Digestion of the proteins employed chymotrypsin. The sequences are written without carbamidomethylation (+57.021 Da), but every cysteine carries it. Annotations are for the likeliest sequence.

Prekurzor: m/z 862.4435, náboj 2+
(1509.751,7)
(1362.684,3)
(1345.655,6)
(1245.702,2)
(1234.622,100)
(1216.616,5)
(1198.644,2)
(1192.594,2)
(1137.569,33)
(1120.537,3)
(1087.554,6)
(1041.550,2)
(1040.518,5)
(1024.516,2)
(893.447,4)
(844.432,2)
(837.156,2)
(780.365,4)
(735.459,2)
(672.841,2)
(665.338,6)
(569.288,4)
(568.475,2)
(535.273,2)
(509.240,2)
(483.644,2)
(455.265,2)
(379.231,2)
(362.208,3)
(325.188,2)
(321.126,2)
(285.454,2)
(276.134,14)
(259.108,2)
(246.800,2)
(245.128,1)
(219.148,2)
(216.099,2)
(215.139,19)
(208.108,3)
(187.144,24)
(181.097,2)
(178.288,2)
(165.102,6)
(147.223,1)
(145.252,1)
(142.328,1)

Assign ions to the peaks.
y4 (509.240) | y5 +R (665.338) | y6 +D (780.365) | y7 +I (893.447) | y8 +F (1040.518) | y9 +P (1137.569) | y9^2 (569.288) | y10 +P (1234.622) | y11 +Q (1362.684) | y12 +F (1509.751) | b2 +TI (215.139) | b3 +F (362.208) | y2-18 (276.134) | y9-17 (1120.537) | y10-18 (1216.616) | y11-17 (1345.655) | y11-18^2 (672.841) | b9-18 (1041.550) | a2 (187.144) | internal-SQ (216.099) | internal-PF (245.128) | internal-PPFI (455.265)

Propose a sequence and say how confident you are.
#1 TIFQPPFIDRSQQF	99%

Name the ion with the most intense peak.
At m/z 1234.622: y10, corresponding to the last 10 residues (PPFIDRSQQF), charge 1+.

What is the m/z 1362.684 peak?
The peak at m/z 1362.684 is the ion y11, which here means the last 11 residues (QPPFIDRSQQF), charge 1+.

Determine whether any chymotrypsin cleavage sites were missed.
2 missed, following F3 and F7.